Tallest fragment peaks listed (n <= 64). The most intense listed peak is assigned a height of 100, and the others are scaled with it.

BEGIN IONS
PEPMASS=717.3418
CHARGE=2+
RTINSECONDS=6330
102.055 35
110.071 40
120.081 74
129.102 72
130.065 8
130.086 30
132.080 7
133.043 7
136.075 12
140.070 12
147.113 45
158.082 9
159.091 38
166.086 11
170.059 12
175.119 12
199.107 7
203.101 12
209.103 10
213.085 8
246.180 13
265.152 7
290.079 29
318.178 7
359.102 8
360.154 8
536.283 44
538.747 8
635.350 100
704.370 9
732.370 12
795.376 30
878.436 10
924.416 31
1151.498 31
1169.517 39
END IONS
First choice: HAIDVVC(+57.02)ESTGVF (0.99)
Modifications: carbamidomethylation on C7; Chemical formula: C62H96N16O21S; Bond coverage: 7 of 12; Taxon: Plasmodium berghei; Observed mass: 1432.669 Da; Specificity: one end was not made by the enzyme; Order not shown by the fragments: H1-A2, I3-V5, S9-G11
Explained peaks: 166.086 is y1, 265.152 is y2, 209.103 is b2, 536.283 is b5, 635.350 is b6, 318.178 is b6 2+, 795.376 is b7, 924.416 is b8, 1169.517 is b11, 1151.498 is b11-H2O, 290.079 is int(C(+57.02)E), 102.055 is immonium E, 110.071 is immonium H, 120.081 is immonium F, 133.043 is immonium C(cam)

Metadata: The proteins had been digested by trypsin. Data acquired on Q Exactive Plus.